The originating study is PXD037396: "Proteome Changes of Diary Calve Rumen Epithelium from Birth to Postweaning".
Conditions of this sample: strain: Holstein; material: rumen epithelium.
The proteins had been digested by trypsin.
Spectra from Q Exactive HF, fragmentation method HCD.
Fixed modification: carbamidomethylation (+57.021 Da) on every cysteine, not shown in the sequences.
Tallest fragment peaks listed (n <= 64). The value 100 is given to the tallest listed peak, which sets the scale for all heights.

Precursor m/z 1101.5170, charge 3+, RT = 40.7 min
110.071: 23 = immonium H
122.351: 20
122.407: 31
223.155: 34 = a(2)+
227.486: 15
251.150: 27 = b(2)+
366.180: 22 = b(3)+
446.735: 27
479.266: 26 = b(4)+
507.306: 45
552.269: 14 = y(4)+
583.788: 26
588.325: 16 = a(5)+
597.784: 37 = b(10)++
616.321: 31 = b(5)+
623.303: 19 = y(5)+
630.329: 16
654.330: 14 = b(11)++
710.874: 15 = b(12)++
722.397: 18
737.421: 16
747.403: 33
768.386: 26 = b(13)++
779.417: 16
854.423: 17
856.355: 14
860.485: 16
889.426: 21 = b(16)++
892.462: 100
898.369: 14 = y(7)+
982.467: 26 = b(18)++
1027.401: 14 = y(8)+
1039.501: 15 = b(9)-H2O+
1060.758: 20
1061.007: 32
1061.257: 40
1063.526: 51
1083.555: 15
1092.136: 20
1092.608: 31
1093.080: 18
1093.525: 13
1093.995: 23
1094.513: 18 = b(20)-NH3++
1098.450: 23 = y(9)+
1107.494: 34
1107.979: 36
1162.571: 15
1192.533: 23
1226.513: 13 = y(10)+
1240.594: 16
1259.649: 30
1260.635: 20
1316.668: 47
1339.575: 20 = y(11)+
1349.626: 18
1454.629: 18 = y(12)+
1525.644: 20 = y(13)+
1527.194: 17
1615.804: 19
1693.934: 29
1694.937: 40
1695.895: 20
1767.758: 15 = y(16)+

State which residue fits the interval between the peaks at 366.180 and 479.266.
Gap of 113.086 observed, consistent with residue mass 113.084 for leucine or isoleucine (L/I).

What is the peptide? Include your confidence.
{"HIDIHPENTHILDGNAADLQAECDAFEEK": "fairly high"}

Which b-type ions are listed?
b2, b3, b4, b5, b10, b11, b12, b13, b16 and b18.

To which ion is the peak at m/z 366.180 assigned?
The ion b(3)+ gives the peak at m/z 366.180; it corresponds to the first 3 residues (HID), charge 1+.

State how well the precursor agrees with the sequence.
Error in ppm: +10.5 (calculated m/z 1101.5055).